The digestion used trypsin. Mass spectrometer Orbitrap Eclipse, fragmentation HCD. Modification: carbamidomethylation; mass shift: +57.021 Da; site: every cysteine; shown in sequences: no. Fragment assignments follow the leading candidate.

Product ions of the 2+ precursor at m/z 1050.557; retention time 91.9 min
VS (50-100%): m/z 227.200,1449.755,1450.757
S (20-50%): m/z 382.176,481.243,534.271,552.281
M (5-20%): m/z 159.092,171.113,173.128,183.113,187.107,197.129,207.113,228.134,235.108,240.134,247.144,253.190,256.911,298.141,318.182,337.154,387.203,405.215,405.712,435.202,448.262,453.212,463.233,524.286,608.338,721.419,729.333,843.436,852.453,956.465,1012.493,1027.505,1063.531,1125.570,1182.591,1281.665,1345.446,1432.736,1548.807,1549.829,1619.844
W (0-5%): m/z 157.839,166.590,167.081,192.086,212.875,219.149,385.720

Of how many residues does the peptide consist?
It has 19 residues.

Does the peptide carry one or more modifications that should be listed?
No, none to report.

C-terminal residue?
Lysine, symbol K.

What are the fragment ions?
171.113	VA internal
197.129	VP internal
207.113	a2
219.149	FV-CO internal
228.134	LN internal
235.108	b2
247.144	FV internal
318.182	FVA internal
382.176	b3
463.233	b4-H2O
481.243	b4
524.286	a5
534.271	b5-H2O
552.281	b5
608.338	y5
721.419	y6
852.453	y7
1012.493	y8
1125.570	y9
1182.591	y10
1281.665	y11
1432.736	y13-NH3
1449.755	y13
1450.757	y13 isotope
1548.807	y14
1619.844	y15

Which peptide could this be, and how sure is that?
SFFVAVPAVGLCMLNAYLK (confidence 0.99)